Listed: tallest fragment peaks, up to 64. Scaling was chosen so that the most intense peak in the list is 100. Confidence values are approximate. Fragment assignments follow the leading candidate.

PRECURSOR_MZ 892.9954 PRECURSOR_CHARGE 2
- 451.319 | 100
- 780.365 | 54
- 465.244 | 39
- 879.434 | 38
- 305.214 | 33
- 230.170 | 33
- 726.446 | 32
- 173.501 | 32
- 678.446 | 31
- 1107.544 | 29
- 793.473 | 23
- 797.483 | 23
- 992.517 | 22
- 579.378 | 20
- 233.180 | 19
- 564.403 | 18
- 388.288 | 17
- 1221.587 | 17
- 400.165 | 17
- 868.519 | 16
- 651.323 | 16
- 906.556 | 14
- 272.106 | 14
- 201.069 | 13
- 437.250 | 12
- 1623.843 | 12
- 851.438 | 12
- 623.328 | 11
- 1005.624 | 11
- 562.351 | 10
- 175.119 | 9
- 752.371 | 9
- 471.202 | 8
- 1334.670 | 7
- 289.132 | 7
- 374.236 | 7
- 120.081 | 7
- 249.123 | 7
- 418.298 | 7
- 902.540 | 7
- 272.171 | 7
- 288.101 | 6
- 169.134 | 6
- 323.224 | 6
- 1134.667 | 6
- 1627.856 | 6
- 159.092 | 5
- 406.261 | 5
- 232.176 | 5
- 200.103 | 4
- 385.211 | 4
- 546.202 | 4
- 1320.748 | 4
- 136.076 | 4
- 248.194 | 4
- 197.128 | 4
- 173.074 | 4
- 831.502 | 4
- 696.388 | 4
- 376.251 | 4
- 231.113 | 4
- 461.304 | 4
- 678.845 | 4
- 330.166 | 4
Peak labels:
159.092 → W immonium
305.214 → cleaved tag
437.250 → a1
451.319 → y1
465.244 → b1
564.403 → y2
623.328 → a2
651.323 → b2
678.446 → y3
752.371 → a3
780.365 → b3
793.473 → y4
851.438 → a4
879.434 → b4
906.556 → y5
992.517 → b5
1005.624 → y6
1107.544 → b6
1134.667 → y7
1221.587 → b7
1320.748 → y8
1334.670 → b8
Candidate: [+304.2071]-C[+57.0215]WEVIDNIK[+304.2071] (secure)
Formula: C68[13C]14H131N15[15N]4O22S
Monoisotopic mass: 1783.9788 Da
Backbone bonds with an ion: 8 of 8
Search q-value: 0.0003
Protein match: Fibronectin type III and SPRY domain containing 1-like (Fsd1l, A0A0G2JZ60)
Position in protein: 218-226
Precursor neutral mass: 1783.976 Da
Order not shown by the fragments: none

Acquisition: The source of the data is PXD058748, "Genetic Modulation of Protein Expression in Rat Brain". Sample source (organism): Rattus norvegicus. The sample: material: whole brain. Digestion protease: trypsin. Data were collected with HCD fragmentation on Orbitrap Fusion.